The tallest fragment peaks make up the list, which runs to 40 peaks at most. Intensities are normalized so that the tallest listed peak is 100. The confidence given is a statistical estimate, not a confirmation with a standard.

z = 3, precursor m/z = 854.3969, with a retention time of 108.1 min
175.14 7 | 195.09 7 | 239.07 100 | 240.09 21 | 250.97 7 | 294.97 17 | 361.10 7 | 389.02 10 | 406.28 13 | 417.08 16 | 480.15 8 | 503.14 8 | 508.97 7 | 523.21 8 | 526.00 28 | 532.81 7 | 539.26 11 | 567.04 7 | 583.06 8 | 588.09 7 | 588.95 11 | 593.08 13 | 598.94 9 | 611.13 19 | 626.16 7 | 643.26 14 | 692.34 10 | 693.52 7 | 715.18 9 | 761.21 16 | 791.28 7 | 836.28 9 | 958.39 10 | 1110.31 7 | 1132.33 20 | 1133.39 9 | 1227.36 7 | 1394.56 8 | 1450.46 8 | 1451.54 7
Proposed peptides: {"QEIIDSM[+15.9949]GENNGFTSMVVLCTTR": "85%", "QEIIDSMGENNGFTSM[+15.9949]VVLCTTR": "5%"}
Chemical formula: C105H173N29O39S3; Calculated monoisotopic mass: 2560.1608 Da; Matched intensity: 17%; Backbone bonds with an ion: 9 of 22; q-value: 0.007; Observed mass: 2560.169 Da; Residues whose order the peaks leave open: Q1-M7, E9-N10, N11-F13, T14-M16, C20-T22
Identified fragments for the first candidate:
y1 175.14
b7^2 417.08
y4 480.15
y5 593.08
y6 692.34
y13^2 715.18
y7 791.28
y15^2 836.28
b13 1451.54

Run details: The study covers Vibrio cholerae O1 biovar El Tor str. N16961 and Vibrio phage ICP1_2006_E. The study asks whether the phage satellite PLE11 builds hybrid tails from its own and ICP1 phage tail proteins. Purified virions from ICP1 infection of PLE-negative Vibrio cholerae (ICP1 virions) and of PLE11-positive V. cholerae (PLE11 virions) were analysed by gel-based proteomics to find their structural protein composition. Experimental condition: strain: ICP1_2006_Dha_E deltaCRISPR deltacas2-3; material: purified ICP1 virions; genotype: PLE-negative host; treatment: infection with ICP1_2006_Dha_E deltaCRISPR deltacas2-3 at MOI 2.5. The sample was digested using trypsin. Fragmentation by HCD; spectra measured on Orbitrap Fusion Lumos. The fragment scans are low resolution (about ±0.5 m/z).